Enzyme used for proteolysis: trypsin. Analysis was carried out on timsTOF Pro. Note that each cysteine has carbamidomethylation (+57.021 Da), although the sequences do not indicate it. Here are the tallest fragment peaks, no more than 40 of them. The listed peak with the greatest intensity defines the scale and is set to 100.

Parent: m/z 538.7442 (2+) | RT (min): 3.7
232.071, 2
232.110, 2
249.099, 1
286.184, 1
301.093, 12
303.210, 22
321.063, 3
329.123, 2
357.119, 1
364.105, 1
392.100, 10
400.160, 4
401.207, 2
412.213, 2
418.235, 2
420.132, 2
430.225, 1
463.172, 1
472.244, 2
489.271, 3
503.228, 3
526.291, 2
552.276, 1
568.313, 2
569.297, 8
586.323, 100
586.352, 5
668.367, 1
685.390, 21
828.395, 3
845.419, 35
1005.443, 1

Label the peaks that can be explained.
y2 303.210, y3 418.235, y4 489.271, y5 586.323, y6 685.390, y7 845.419, y8 1005.443, y8^2 503.228, b2 232.071, b3 392.100, y2-17 286.184, y3-17 401.207, y4-17 472.244, y5-18 568.313, y5-17 569.297, y6-17 668.367, y7-17 828.395, a3 364.105, internal CC 321.063, internal PADK 412.213, internal CCV 420.132

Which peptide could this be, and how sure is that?
ACCVPADKR
Confidence: 0.99

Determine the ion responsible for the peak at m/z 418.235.
For m/z 418.235, the assignment is y3: the last 3 residues (DKR), charge 1+.

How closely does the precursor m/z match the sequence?
Using the theoretical m/z of 538.7524, one obtains an error of -15.3 ppm.

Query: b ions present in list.
b2 and b3.